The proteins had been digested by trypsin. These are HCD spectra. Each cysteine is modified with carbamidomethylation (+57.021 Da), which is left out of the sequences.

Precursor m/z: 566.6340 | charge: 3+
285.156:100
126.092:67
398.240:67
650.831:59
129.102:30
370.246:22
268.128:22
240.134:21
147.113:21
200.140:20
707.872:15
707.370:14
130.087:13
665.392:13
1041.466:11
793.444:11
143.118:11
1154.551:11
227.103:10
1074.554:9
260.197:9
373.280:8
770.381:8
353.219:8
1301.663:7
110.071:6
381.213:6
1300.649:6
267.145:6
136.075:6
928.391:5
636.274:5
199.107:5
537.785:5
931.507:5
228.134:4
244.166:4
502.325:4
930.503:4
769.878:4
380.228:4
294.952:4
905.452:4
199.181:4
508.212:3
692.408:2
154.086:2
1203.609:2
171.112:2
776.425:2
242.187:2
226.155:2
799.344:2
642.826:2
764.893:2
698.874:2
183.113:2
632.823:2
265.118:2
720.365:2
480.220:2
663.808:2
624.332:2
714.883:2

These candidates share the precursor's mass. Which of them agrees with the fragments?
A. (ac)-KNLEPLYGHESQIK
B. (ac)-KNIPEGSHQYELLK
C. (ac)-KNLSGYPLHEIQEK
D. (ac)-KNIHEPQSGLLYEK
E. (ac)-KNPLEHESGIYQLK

Candidate B. Matches (b and y ions) = 11 for A, 18 for B, 7 for C, 8 for D and 9 for E.

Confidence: 0.99
Labelled peaks: 110.071 (Imm-H) | 129.102 (y1-H2O) | 130.087 (y1-NH3) | 136.075 (Imm-Y) | 143.118 (a1) | 147.113 (y1) | 171.112 (b1) | 199.107 (internal PE-CO) | 200.140 (internal NI-CO) | 227.103 (internal PE) | 228.134 (internal NI) | 242.187 (y2-H2O) | 260.197 (y2) | 267.145 (b2-H2O) | 268.128 (b2-NH3) | 285.156 (b2) | 370.246 (a3) | 373.280 (y3) | 380.228 (b3-H2O) | 381.213 (b3-NH3) | 398.240 (b3) | 502.325 (y4) | 508.212 (internal PEGSH) | 537.785 (y9²⁺) | 624.332 (b5) | 636.274 (internal PEGSHQ) | 650.831 (y11²⁺) | 665.392 (y5) | 707.370 (y12²⁺) | 707.872 (y12²⁺ M+1) | 776.425 (y6-NH3) | 793.444 (y6) | 905.452 (b8) | 930.503 (y7) | 931.507 (y7 M+1) | 1074.554 (y9) | 1203.609 (y10) | 1300.649 (y11) | 1301.663 (y11 M+1)